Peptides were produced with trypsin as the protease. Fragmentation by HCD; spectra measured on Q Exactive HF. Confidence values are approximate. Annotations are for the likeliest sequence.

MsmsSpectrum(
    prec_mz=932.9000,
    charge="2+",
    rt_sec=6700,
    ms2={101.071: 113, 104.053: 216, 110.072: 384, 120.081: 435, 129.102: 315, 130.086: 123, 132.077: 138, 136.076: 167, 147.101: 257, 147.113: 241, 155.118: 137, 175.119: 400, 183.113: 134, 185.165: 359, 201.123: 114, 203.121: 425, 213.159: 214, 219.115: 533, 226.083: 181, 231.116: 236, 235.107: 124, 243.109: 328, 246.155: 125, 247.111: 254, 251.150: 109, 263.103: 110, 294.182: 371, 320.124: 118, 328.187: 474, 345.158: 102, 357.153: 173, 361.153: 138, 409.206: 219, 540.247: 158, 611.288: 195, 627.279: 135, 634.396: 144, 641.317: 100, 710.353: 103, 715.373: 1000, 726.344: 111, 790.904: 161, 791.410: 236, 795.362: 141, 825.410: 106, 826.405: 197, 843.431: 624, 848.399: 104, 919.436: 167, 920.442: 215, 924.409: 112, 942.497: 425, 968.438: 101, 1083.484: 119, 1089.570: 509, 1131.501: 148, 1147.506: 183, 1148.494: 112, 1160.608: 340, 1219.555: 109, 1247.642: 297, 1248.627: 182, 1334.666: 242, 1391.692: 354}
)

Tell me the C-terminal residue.
K = lysine.

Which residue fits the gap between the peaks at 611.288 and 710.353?
gap=99.065; residue=valine (V); residue mass=99.068

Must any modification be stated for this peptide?
The answer is yes: oxidation on M6.

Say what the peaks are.
imm(F) (120.081); a2 (203.121); y2 (294.182); y1-18 (129.102); y1 (147.113); b2 (231.116); y3 (409.206); imm(M) (104.053); y5 (611.288); NQN internal (357.153); imm(Y) (136.076); y4 (540.247); y9 (1131.501); y1-17 (130.086); imm(Q) (101.071); y6 (710.353); b3 (345.158); y8 (968.438)

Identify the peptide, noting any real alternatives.
- MVNQNM[+15.9949]YEEVAMDFK: 0.90
- M[+15.9949]VNQNMYEEVAMDFK: 0.10
Same sequence; the site is what is uncertain.

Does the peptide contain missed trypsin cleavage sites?
No.

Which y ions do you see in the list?
y1, y2, y3, y4, y5, y6, y8 and y9.

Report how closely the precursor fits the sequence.
The calculated m/z equals 932.8993; accordingly, the error equals +0.7 ppm.